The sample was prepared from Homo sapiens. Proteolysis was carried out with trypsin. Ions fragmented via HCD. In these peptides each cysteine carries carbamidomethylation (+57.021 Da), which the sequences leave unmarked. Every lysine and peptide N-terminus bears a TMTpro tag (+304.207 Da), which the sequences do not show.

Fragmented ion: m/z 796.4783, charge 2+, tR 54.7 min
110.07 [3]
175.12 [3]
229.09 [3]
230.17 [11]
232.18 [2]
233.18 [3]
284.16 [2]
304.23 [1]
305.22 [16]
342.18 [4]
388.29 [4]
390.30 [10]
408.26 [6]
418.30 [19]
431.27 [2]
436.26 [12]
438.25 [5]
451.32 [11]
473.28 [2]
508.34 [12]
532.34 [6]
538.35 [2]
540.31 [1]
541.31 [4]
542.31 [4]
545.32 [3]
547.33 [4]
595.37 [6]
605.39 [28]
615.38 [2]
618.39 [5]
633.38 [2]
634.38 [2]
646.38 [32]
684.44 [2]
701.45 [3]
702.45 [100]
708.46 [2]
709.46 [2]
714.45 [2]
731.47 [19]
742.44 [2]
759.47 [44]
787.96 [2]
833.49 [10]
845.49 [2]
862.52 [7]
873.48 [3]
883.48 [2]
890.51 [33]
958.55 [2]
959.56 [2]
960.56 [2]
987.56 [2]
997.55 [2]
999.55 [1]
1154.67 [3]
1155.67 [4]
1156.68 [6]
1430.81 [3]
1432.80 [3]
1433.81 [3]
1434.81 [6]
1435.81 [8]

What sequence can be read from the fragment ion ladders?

The precursor sits at m/z 796.4783 with charge 2+, so the neutral mass is 1590.942 Da.

Reading from the C-terminal end, the y series starts at water plus a proton (19.018):
y1 451.32: +432.30 = K(+304.21)
y2 508.34: +57.02 = G
y3 605.39: +97.05 = P
y4 702.45: +97.06 = P
y5 833.49: +131.04 = M
MH+ - last y ion: 758.46 = a gap of unknown composition

b ladder, read from the N-terminal end, beginning with a proton (1.007):
b1 418.30: +417.29 = L/I with the terminal +304.21
b2 532.34: +114.04 = N
b3 646.38: +114.04 = N
b4 759.47: +113.09 = L/I
b5 890.51: +131.04 = M
b6 987.56: +97.05 = P
From the last b ion to the whole peptide (MH+ - H2O): 586.38 = a gap of unknown composition

The matched sequence, INNLMPPGK, has a theoretical mass of 1590.941 Da. The steps do not tell L from I, so the letters chosen there are not shown by the ladders.

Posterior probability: 99%
Identified fragments: 229.09: NN internal, 305.22: tag ion, 342.18: NNL internal, 390.30: a1+, 418.30: b1+, 451.32: y1+, 508.34: y2+, 532.34: b2+, 605.39: y3+, 618.39: a3+, 646.38: b3+, 684.44: y4-H2O+, 702.45: y4+, 731.47: a4+, 742.44: b4-NH3+, 759.47: b4+, 787.96: parent-NH3++, 833.49: y5+, 862.52: a5+, 873.48: b5-NH3+, 890.51: b5+, 987.56: b6+